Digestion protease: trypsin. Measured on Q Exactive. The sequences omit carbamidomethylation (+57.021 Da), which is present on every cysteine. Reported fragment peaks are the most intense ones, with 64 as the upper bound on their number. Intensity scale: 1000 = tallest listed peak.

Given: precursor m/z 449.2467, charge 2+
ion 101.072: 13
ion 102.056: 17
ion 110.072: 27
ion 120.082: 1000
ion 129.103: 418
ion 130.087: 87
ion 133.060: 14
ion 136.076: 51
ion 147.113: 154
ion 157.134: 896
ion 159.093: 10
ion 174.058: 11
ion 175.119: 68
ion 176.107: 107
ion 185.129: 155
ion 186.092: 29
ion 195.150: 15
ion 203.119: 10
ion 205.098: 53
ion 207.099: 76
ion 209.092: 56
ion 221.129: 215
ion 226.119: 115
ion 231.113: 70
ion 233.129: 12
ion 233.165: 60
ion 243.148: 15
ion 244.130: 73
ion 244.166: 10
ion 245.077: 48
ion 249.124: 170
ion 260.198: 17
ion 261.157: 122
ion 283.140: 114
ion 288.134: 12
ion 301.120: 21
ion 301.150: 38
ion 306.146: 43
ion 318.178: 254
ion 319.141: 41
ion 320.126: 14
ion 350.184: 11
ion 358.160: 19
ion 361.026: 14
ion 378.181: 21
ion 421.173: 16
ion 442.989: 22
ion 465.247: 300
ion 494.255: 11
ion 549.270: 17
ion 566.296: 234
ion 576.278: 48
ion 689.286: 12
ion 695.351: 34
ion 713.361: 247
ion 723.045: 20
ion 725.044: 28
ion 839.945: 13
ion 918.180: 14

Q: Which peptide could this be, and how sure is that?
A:
1) ALFTFGNK, probability 0.99

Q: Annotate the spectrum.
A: Imm-F = 120.08 | a2 = 157.13 | y1-H2O = 129.10 | y4 = 465.25 | y3 = 318.18 | y6 = 713.36 | y5 = 566.30 | int(FT-CO) = 221.13 | int(FT) = 249.12 | b2 = 185.13 | y1 = 147.11 | y2 = 261.16 | y1-NH3 = 130.09 | y2-NH3 = 244.13 | int(FT-H2O) = 231.11 | int(FG) = 205.10 | int(TFG) = 306.15 | int(FGN) = 319.14 | y3-NH3 = 301.15 | y6-H2O = 695.35 | y5-NH3 = 549.27 | y2-H2O = 243.15 | int(TFG-H2O) = 288.13 | y4²⁺ = 233.13

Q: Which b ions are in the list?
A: b2.